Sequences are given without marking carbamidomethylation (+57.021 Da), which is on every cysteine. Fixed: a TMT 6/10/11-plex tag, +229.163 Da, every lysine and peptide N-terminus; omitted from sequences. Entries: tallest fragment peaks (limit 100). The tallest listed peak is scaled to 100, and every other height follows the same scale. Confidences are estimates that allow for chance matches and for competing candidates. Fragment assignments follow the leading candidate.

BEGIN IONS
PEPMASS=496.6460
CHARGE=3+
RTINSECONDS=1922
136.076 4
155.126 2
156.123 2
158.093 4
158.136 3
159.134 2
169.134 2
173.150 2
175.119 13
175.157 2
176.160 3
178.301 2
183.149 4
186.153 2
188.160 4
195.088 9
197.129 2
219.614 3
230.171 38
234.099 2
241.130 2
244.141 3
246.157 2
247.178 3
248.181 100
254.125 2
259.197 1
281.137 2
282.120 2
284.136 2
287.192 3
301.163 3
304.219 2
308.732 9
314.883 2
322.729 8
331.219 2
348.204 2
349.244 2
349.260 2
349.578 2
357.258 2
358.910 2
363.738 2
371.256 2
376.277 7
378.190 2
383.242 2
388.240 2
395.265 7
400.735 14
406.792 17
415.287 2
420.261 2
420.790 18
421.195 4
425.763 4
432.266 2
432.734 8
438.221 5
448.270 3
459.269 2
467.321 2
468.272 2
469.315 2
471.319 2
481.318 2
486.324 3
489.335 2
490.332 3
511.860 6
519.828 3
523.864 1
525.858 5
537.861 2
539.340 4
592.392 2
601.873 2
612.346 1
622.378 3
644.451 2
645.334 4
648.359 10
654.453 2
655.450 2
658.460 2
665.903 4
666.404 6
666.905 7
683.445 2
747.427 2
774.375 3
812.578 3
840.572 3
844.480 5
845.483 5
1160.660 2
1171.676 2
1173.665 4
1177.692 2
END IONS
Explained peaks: 158.093: y1-NH3, 175.119: y1, 219.614: y4 2+, 230.171: whole tag, 244.141: y2, 259.197: a1, 284.136: y3-NH3, 287.192: b1, 301.163: y3, 322.729: b2 2+, 348.204: internal PIH, 371.256: b3 2+, 420.790: b4 2+, 421.195: y4-NH3, 438.221: y4, 469.315: b5 2+, 525.858: b6 2+, 644.451: b2, 648.359: y6, 747.427: y7, 812.578: a4, 840.572: b4, 844.480: y8, 845.483: y8 isotope
Peptide matches:
1. GKPVPIHGS[Dehydrated]R - very likely, 90%
Elemental formula: C62[13C]8H116N18[15N]2O15
Explained intensity: 30%
Protein match: 2',3'-cyclic-nucleotide 3'-phosphodiesterase (Cnp, P16330)
Protein's organism: Mus musculus
Order not shown by the fragments: none

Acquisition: This sample is of Mus musculus origin. Sample conditions: material: spinal cord, Triton X-100 insoluble fraction; extract: 0.5% Triton X-100 insoluble fraction. The peptides result from digestion with trypsin. Instrument = Orbitrap Fusion Lumos.